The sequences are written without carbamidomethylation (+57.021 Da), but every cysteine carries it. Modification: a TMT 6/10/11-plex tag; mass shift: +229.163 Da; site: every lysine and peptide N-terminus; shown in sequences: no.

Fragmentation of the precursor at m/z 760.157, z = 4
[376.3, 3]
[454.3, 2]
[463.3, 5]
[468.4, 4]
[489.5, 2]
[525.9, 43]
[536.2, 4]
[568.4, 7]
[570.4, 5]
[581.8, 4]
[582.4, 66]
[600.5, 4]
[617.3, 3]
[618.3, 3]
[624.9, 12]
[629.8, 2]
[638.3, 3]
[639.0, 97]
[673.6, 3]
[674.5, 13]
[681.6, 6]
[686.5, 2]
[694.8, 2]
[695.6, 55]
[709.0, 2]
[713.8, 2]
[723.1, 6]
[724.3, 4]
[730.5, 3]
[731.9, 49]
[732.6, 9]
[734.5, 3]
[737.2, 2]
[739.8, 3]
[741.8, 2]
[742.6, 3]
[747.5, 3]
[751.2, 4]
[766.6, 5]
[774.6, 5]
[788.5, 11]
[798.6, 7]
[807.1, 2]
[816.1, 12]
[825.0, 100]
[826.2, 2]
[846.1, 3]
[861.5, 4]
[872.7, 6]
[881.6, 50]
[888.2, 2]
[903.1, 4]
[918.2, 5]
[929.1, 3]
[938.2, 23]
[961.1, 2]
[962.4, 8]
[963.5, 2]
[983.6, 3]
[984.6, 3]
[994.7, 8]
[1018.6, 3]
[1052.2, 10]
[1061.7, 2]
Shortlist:
  IVGAPMHDLLLWN[Deamidated]NATVTTCHSK (0.85)
  IVGAPMHDLLLWNN[Deamidated]ATVTTCHSK (0.10)
Modified residues: deamidation on N13; Elemental formula: C129[13C]8H219N33[15N]2O38S2; Monoisotopic mass: 3036.5931 Da; Matched intensity: 71%; Bonds covered: 16 of 22; Protein match: C-1-tetrahydrofolate synthase, cytoplasmic (MTHFD1, P11586); Residues: 176-198; Protein's organism: Homo sapiens; Observed mass: 3036.599 Da; Order taken from the database: I1-A4, P5-M6, A15-T16, T19-C20
Peaks accounted for (top candidate):
y1	376.3
y2	463.3
b8 2+	525.9
b4	570.4
y3	600.5
b10 2+	639.0
y10 2+	674.5
b11 2+	695.6
y11 2+	731.9
b12 2+	788.5
b6	798.6
y12-H2O 2+	816.1
y12 2+	825.0
b13 2+	846.1
y5	861.5
y13 2+	881.6
b14 2+	903.1
y14 2+	938.2
y6	962.4
y6 M+1	963.5
y15 2+	994.7
y16 2+	1052.2
y7	1061.7

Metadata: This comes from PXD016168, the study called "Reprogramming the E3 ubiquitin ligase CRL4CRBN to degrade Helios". The material is from Homo sapiens. Sample details: run type: fraction series; strain: Jurkat; material: cells; health: T-cell acute lymphoblastic leukemia cell line; time: 4 hours; tmt channels: vehicle (DMSO) x3, ALV1 1 µM, ALV2 1 µM; fraction: 8. Proteolysis was carried out with trypsin. Recorded with CID fragmentation (instrument: Orbitrap Fusion Lumos). Expect fragment mass errors of up to 0.5 m/z.